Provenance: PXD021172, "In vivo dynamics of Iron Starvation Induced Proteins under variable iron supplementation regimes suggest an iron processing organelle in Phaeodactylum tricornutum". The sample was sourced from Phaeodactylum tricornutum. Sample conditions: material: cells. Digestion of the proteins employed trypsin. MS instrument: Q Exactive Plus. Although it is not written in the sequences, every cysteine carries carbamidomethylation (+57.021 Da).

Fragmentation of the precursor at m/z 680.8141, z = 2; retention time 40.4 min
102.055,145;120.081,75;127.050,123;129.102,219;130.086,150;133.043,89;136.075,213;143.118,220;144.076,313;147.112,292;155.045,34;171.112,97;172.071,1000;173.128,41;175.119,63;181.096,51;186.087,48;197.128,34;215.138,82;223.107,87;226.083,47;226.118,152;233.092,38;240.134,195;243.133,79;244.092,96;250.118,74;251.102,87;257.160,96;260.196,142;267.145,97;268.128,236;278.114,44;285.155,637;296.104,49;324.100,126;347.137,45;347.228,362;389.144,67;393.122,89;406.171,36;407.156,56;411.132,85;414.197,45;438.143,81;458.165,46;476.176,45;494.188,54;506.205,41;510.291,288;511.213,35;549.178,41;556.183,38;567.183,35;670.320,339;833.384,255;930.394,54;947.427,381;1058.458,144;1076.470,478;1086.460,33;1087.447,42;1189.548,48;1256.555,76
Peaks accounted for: 102.055 [E immonium]; 129.102 [y1-H2O]; 130.086 [y1-NH3]; 133.043 [C(cam) immonium]; 136.075 [Y immonium]; 143.118 [internal-GL-CO]; 144.076 [a2]; 147.112 [y1]; 155.045 [b2-NH3]; 171.112 [internal-GL]; 172.071 [b2]; 215.138 [internal-LE-CO]; 223.107 [internal-YS-CO]; 226.083 [internal-EN-H2O]; 233.092 [internal-YS-H2O]; 243.133 [internal-LE]; 244.092 [internal-EN]; 250.118 [internal-NY-CO]; 251.102 [internal-YS]; 257.160 [a3]; 260.196 [y2]; 267.145 [b3-H2O]; 268.128 [b3-NH3]; 278.114 [internal-NY]; 285.155 [b3]; 296.104 [internal-YC-CO]; 324.100 [internal-YC]; 347.228 [y3]; 389.144 [internal-ENY-H2O]; 393.122 [internal-CYS-H2O]; 407.156 [internal-ENY]; 411.132 [internal-CYS]; 414.197 [b4]; 438.143 [internal-NYC]; 510.291 [y4]; 511.213 [b5-NH3]; 567.183 [internal-ENYC]; 670.320 [y5]; 833.384 [y6]; 930.394 [y7-NH3]; 947.427 [y7]; 1058.458 [y8-H2O]; 1076.470 [y8]; 1189.548 [y9]
Putative peptide: NGLENYCYSLK
How sure: very strong
Formula: C59H89N15O20S | Backbone bonds with an ion: 9 of 10 | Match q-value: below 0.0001 | Source protein: Protein heat shock protein Hsp70 (HSP70A, B7FQ84) | Location: 542-552 | Residues the ladder does not order: N1-G2